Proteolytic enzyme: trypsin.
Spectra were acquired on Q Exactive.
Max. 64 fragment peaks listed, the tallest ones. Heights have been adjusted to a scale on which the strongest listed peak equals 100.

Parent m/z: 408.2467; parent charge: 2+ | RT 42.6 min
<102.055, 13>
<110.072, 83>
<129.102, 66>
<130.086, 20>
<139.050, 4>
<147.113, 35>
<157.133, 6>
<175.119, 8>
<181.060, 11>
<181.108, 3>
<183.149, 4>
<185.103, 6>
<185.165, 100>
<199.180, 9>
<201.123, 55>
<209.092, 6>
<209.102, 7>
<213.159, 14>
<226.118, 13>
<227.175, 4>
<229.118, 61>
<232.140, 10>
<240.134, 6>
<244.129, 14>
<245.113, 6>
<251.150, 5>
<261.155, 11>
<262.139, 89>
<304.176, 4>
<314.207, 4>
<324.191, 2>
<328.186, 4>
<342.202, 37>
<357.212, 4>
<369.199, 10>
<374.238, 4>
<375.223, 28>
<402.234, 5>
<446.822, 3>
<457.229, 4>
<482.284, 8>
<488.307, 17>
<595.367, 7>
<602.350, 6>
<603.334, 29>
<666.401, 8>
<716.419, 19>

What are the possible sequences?
VLDLIN(deam)K
Probability correct: 99%

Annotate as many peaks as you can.
129.102 = y(1)-H2O, 130.086 = y(1)-NH3, 147.113 = y(1), 185.165 = a(2), 199.180 = int. LI-CO, 201.123 = int. LD-CO, 213.159 = b(2), 227.175 = int. LI, 229.118 = int. LD, 244.129 = y(2)-H2O, 245.113 = y(2)-NH3, 262.139 = y(2), 328.186 = b(3), 342.202 = int. LDL, 357.212 = y(3)-H2O, 375.223 = y(3), 457.229 = int. DLIN(deam), 488.307 = y(4), 603.334 = y(5), 716.419 = y(6)

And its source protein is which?
Histidine-rich glycoprotein (Hrg, Q9ESB3), residues 34 to 40 (not unique: other genes encoding it, 1).